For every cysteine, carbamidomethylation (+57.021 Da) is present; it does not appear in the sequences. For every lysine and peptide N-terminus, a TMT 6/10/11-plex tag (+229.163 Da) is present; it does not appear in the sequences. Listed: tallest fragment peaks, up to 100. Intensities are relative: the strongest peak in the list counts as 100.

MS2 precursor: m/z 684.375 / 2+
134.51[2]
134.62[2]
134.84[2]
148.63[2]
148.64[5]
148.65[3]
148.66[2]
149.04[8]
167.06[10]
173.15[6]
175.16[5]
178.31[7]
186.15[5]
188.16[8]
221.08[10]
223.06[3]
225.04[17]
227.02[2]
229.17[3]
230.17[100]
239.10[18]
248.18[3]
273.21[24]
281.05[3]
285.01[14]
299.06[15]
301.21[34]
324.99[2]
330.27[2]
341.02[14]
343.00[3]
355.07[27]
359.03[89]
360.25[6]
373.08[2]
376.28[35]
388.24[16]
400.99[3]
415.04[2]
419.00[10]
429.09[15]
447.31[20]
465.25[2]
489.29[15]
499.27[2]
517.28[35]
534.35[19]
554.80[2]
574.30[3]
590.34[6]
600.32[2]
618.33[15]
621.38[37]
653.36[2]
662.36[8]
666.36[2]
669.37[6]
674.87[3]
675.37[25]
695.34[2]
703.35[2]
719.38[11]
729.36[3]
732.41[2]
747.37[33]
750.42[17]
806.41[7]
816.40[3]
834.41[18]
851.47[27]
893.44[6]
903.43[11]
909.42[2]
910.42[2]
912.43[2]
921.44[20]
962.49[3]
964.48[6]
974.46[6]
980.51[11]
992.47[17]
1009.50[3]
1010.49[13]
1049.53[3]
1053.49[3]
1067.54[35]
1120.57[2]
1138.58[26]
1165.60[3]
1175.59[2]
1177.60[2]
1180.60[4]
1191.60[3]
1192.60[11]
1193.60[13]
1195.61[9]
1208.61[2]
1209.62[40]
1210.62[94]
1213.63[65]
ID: ASETESSAK (0.99)
PTMs: only the fixed ones
Molecular formula: C51[13C]8H100N12[15N]2O22
Share of listed intensity explained: 49%
Bonds covered: 8 of 8
Ion assignments: cleaved tag 230.17; a1 273.21; b1 301.21; a2 360.25; y1 376.28; b2 388.24; y2 447.31; a3 489.29; b3-H2O 499.27; b3 517.28; y3 534.35; a4 590.34; b4-H2O 600.32; b4 618.33; y4 621.38; p-H2O 2+ 675.37; a5 719.38; b5-H2O 729.36; y5-H2O 732.41; b5 747.37; y5 750.42; a6 806.41; b6-H2O 816.40; b6 834.41; y6 851.47; a7 893.44; b7-H2O 903.43; b7 921.44; y7-H2O 962.49; a8 964.48; b8-H2O 974.46; y7 980.51; b8 992.47; y8-H2O 1049.53; y8 1067.54

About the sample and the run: Species sampled: Arabidopsis thaliana. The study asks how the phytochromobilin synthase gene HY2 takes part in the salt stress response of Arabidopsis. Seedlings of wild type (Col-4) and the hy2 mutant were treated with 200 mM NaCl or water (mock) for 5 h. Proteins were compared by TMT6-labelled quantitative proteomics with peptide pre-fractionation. The sample: strain: Col-4; material: seedlings; genotype: wild type; medium: half-strength Murashige and Skoog, 1% sucrose, agar; fraction: 5. Cleaved with trypsin. Data were collected with HCD fragmentation on Orbitrap Fusion Lumos.